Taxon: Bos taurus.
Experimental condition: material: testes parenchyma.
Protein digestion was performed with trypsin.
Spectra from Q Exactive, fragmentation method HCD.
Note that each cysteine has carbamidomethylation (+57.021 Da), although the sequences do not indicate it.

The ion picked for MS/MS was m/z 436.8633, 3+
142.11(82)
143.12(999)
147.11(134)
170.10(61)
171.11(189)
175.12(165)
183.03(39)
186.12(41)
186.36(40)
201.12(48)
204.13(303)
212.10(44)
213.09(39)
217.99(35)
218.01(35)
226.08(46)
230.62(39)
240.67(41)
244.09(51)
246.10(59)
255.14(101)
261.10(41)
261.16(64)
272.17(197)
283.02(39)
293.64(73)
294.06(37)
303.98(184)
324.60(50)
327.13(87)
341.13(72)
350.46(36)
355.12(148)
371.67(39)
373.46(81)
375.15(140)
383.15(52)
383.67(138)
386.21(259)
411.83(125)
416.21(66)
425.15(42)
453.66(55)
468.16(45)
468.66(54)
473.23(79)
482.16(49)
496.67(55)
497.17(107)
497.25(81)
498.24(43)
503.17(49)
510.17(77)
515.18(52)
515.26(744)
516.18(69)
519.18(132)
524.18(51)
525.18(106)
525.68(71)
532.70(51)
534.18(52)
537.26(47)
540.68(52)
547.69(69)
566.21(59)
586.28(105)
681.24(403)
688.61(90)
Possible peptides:
1. GCHPNDIENPR: very high, 99%
Theoretical neutral mass: 1307.5677 Da
Precursor error: +0.3 ppm
Backbone bonds with an ion: 7 of 10
Protein: Integrin beta-1 (ITGB1, P53712)
Location: 74-84
Order taken from the database: G1-H3, P4-N5
Marked peaks:
y(4)	515.26
b(6)	681.24
y(3)	386.21
y(2)	272.17
y(1)	175.12
b(3)	355.12
y(2)-NH3	255.14
int. PND	327.13
y(4)-H2O	497.25
b(6)++	341.13
b(5)	566.21
y(9)-H2O++	537.26